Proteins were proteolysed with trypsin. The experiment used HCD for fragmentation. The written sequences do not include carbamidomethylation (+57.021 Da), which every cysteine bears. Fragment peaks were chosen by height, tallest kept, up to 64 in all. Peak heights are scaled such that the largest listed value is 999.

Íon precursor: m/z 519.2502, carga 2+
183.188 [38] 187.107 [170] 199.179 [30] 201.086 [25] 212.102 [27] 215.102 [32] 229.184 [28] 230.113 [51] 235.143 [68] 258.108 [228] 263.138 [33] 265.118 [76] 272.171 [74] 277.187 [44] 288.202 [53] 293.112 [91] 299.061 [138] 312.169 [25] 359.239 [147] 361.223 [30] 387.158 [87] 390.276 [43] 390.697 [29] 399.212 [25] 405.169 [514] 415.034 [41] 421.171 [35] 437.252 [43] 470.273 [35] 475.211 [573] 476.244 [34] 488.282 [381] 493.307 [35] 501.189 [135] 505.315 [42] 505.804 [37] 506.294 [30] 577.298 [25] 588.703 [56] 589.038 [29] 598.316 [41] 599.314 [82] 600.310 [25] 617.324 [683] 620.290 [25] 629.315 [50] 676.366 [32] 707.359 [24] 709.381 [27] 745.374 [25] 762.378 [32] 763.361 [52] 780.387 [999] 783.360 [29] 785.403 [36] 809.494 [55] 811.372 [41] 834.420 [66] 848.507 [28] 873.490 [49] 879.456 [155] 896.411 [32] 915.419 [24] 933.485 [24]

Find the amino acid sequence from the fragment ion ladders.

The precursor appears at m/z 519.2502 with charge 2+; its neutral mass is 1036.486 Da.

y ions in order from the C-terminus, measured from water plus a proton (19.018):
y2 288.202: +269.184 = a mass that would fit L/I + R
y3 359.239: +71.037 = A
y4 488.282: +129.043 = E
y5 617.324: +129.042 = E
y6 780.387: +163.063 = Y
y7 879.456: +99.069 = V
Last y ion to whole peptide (MH+): 158.04 = D with the terminal +43.01

b series, reading in from the N-terminus, initial value a proton (1.007):
b2 258.108: +257.101 = a mass that would fit A + W, or C(+57.02) + P, or E + Q
b3 421.171: +163.063 = Y

Partial sequence: (carb)-DVYEEA[269.184].

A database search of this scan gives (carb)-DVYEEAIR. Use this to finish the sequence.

269.184 = IR (calculated 269.185)
The whole peptide comes to 1036.483 Da, against 1036.486 measured.

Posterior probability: 99%
Fragment annotation: 288.202 [y2+], 359.239 [y3+], 488.282 [y4+], 617.324 [y5+], 780.387 [y6+], 390.697 [y6++], 879.456 [y7+], 258.108 [b2+], 421.171 [b3+], 470.273 [y4-H2O+], 599.314 [y5-H2O+], 762.378 [y6-H2O+], 763.361 [y6-NH3+], 230.113 [a2+], 201.086 [int. EA], 235.143 [int. VY-CO], 263.138 [int. VY], 265.118 [int. YE-CO], 293.112 [int. YE]